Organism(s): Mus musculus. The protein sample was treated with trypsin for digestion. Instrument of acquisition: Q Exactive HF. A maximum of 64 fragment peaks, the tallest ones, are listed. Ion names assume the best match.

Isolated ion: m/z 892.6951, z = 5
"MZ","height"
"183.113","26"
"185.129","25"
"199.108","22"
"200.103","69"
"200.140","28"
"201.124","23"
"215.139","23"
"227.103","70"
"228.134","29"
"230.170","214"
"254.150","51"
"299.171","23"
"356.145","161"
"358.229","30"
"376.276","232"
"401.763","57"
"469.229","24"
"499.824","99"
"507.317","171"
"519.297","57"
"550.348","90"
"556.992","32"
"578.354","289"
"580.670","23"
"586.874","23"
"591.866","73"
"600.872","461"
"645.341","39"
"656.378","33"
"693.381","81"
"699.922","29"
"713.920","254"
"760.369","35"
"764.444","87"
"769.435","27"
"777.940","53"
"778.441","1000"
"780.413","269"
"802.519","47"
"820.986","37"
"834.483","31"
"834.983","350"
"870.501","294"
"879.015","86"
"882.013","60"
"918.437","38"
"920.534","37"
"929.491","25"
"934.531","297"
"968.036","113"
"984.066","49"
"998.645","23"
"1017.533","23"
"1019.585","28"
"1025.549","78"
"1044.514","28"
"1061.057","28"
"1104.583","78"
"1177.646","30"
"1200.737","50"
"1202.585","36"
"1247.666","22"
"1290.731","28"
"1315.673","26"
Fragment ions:
  778.441 b10^2
  600.872 b7^2
  834.983 b11^2
  934.531 b13^2
  870.501 b12^2
  578.354 y3
  780.413 y5
  713.920 b9^2
  376.276 y1
  230.170 whole tag
  507.317 y2
  356.145 int(PEE)
  968.036 y14^2
  499.824 b5^2
  550.348 b6^2
  693.381 y4
  1025.549 y15^2
  1104.583 y17^2
  591.866 b7-H2O^2
  227.103 int(PE)
  200.103 int(AQ)
  882.013 y12^2
  401.763 b3^2
  1200.737 b7
  984.066 b14^2
  802.519 b3
  645.341 int(N(deam)GDK(tmt))
  358.229 b1
  1177.646 y9
  228.134 int(QV)
  1290.731 y10
  200.140 int(QV-CO)
  1019.585 b15^2
  769.435 b10-H2O^2
  183.113 int(VT-H2O)
  185.129 int(IA)
  469.229 int(PEEI)
  201.124 int(VT)
  998.645 b5
  215.139 int(TI)
  299.171 int(AQV)
  199.108 int(TP)
Top hit: (tmt)-QSK(tmt)PVTTPEEIAQVATISAN(deam)GDK(tmt)DIGNIISDAMK(tmt) [high, 98%]
Modifications: a TMT 6/10/11-plex tag on the N-terminus, a TMT 6/10/11-plex tag on K3, deamidation on N20, a TMT 6/10/11-plex tag on K23 and a TMT 6/10/11-plex tag on K34
Formula: C182[13C]16H332N44[15N]4O64S
Precursor mass error: +1.2 ppm
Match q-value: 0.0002
Source protein: 60 kDa heat shock protein, mitochondrial (Hspd1, P63038)
Organism: Mus musculus
Measured neutral mass: 4458.439 Da
Stretches of unproven order: S2-K3, P4-V5, P8-E9, T16-I17, S18-A19, G21-D22, K23-D24, G26-I29